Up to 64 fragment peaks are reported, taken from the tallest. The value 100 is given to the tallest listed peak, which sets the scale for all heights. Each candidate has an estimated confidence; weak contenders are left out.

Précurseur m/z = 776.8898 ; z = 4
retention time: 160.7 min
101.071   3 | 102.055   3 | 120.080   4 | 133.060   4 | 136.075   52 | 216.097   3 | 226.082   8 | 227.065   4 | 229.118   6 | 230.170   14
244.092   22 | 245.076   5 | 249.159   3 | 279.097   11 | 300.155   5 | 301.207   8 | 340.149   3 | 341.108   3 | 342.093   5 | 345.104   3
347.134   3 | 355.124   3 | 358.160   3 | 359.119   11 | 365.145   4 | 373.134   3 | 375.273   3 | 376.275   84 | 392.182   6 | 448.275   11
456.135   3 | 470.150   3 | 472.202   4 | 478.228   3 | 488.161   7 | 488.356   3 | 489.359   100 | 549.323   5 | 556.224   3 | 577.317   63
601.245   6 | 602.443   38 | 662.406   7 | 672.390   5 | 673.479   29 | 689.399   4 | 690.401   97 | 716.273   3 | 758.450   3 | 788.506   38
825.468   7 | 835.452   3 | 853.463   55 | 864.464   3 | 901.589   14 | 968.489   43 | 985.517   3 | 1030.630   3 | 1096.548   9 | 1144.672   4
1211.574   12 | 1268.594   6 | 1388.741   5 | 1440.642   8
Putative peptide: (tmt)-AFELYDQDGN(deam)GYIDENELDALLK(tmt) (0.95)
Modified residues: a TMT 6/10/11-plex tag on the N-terminus, deamidation on N10 and a TMT 6/10/11-plex tag on K23
Source protein: Calbindin (CALB1, A0ABI7YP69)
Residues: 204-226
Protein's organism: Felis catus
Fragment assignments: immonium Q 101.071; immonium E 102.055; immonium F 120.080; immonium Y 136.075; int. DQ-CO 216.097; int. DE-H2O 227.065; int. ID 229.118; tag ion 230.170; int. DQ 244.092; int. DE 245.076; int. YD 279.097; int. LDA 300.155; b1 301.207; int. IDE-H2O 340.149; int. DGN(deam)G 345.104; int. ENE-H2O 355.124; int. IDE 358.160; int. DQD 359.119; int. ENE 373.134; y1 376.275; int. LYD 392.182; b2 448.275; int. IDEN 472.202; int. DENE 488.161; y2 489.359; a3 549.323; b3 577.317; y3 602.443; a4 662.406; b4-H2O 672.390; y4 673.479; b4 690.401; y5 788.506; a5 825.468; b5-H2O 835.452; b5 853.463; y6 901.589; b6 968.489; y7 1030.630; b7 1096.548; y8 1144.672; b8 1211.574; b9 1268.594; y10 1388.741; b11 1440.642

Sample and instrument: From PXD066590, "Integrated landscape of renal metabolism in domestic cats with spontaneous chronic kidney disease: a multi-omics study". Sample from Felis catus. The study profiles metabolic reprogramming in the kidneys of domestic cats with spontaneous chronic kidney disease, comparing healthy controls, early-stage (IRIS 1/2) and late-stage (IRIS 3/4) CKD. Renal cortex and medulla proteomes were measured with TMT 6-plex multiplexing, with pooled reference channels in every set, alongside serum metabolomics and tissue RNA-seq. The sample was digested using trypsin. The instrument in this experiment was Orbitrap Fusion Lumos.